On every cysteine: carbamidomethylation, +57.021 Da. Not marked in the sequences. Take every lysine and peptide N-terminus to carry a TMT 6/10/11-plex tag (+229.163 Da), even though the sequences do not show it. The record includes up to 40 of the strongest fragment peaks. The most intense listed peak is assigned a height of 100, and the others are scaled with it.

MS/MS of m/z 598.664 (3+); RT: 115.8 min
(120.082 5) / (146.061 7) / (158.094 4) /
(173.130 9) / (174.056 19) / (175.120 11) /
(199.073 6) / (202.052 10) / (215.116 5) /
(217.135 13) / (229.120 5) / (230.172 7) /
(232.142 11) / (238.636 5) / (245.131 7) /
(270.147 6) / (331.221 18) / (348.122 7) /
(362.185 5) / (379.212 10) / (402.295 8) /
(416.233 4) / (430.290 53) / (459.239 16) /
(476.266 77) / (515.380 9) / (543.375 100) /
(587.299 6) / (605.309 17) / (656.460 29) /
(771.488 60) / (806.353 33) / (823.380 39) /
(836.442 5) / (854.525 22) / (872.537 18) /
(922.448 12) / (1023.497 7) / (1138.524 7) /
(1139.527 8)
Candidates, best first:
- TVLIDTVW[Dioxidation]EPFGR, probability 0.90
Modified residues: dioxidation on W8
Molecular formula: C80[13C]4H129N18[15N]O24
Monoisotopic mass: 1792.9562 Da
Bond coverage: 12 of 12
From protein: Beta-lactamase domain protein (Dhaf_1187, B8G130)
Position in protein: 45-57
Species: Desulfitobacterium hafniense
Observed mass: 1792.970 Da
Stretches of unproven order: none
Peaks accounted for:
(120.082 5) "immonium F" / (146.061 7) "?" / (158.094 4) "y1-17" /
(173.130 9) "?" / (174.056 19) "?" / (175.120 11) "y1" /
(199.073 6) "?" / (202.052 10) "?" / (215.116 5) "y2-17" /
(217.135 13) "internal PF-28" / (229.120 5) "internal ID" / (230.172 7) "intact tag" /
(232.142 11) "y2" / (238.636 5) "y4^2+" / (245.131 7) "internal PF" /
(270.147 6) "?" / (331.221 18) "b1" / (348.122 7) "internal W[Dioxidation]E" /
(362.185 5) "y3-17" / (379.212 10) "y3" / (402.295 8) "a2" /
(416.233 4) "?" / (430.290 53) "b2" / (459.239 16) "y4-17" /
(476.266 77) "y4" / (515.380 9) "a3" / (543.375 100) "b3" /
(587.299 6) "y5-18" / (605.309 17) "y5" / (656.460 29) "b4" /
(771.488 60) "b5" / (806.353 33) "y6-17" / (823.380 39) "y6" /
(836.442 5) "?" / (854.525 22) "b6-18" / (872.537 18) "b6" /
(922.448 12) "y7" / (1023.497 7) "y8" / (1138.524 7) "y9" /
(1139.527 8) "y9 iso1"

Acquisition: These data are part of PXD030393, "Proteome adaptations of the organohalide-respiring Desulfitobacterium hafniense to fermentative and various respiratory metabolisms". The sample analysed here came from Desulfitobacterium hafniense DCB-2. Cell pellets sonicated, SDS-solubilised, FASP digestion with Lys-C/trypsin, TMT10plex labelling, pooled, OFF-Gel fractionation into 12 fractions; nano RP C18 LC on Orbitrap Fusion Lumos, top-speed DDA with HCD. Experimental condition: strain: DCB-2; material: cells; extract: OFF-Gel peptide fraction; fraction: 02. Digestion: trypsin. Mass spectrometer: Orbitrap Fusion Lumos. Fragmentation method: HCD.